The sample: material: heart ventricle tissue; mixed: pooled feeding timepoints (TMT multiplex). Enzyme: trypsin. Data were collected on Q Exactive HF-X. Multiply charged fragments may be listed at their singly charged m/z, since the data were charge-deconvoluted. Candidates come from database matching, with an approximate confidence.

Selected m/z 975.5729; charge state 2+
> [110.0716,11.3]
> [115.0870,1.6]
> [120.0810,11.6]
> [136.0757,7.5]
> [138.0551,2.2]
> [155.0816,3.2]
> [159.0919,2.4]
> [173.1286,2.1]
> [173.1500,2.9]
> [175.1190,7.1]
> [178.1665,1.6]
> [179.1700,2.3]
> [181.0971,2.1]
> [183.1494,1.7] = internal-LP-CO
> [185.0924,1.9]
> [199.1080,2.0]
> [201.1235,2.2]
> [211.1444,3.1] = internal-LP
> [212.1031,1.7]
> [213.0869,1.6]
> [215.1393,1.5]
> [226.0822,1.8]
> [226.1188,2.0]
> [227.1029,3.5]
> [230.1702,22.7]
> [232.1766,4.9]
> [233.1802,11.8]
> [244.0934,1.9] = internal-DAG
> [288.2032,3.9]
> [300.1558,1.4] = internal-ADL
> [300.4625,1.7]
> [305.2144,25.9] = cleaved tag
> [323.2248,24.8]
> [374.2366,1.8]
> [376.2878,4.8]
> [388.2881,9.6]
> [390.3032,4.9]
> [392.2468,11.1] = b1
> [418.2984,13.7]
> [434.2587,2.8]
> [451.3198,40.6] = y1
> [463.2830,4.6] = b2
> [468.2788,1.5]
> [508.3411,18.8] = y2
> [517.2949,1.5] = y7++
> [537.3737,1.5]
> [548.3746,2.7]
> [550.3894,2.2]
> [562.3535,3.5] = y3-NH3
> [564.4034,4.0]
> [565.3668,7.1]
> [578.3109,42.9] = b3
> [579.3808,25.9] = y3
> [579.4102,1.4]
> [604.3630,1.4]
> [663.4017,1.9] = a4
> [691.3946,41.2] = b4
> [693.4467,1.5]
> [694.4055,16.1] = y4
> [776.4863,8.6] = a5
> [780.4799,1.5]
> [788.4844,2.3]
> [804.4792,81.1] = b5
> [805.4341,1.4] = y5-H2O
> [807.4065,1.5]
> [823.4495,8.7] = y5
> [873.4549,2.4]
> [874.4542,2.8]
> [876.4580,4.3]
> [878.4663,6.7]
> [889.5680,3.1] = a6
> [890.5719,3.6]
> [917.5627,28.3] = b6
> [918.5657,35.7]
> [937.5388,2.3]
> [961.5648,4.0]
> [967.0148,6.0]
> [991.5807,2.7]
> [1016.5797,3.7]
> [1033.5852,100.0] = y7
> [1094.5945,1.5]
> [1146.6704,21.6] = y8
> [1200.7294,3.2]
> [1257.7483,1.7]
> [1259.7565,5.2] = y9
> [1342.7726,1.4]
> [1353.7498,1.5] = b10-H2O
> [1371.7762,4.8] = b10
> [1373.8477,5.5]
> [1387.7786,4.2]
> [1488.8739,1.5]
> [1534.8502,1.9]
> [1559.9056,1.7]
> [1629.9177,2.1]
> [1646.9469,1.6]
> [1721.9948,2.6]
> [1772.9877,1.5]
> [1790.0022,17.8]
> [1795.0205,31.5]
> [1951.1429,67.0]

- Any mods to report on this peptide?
  Yes, the peptide is modified: a TMTpro tag on the N-terminus and a TMTpro tag on K13.

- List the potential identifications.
  [+304.2071]-SADLLLPLEDAGK[+304.2071]
Confidence: secure
Alternative assignments: none found

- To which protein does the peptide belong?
  Ankyrin repeat and SAM domain-containing protein 1A isoform X1 (ANKS1A, A0A9F5IM22), residues 898 to 910.

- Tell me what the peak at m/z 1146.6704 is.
  m/z 1146.6704 is labelled y8, which refers to the last 8 residues (LPLEDAGK), charge 1+.

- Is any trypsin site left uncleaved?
  None.

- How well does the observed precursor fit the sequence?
  The theoretical m/z is 975.5738, which gives an error of -0.9 ppm.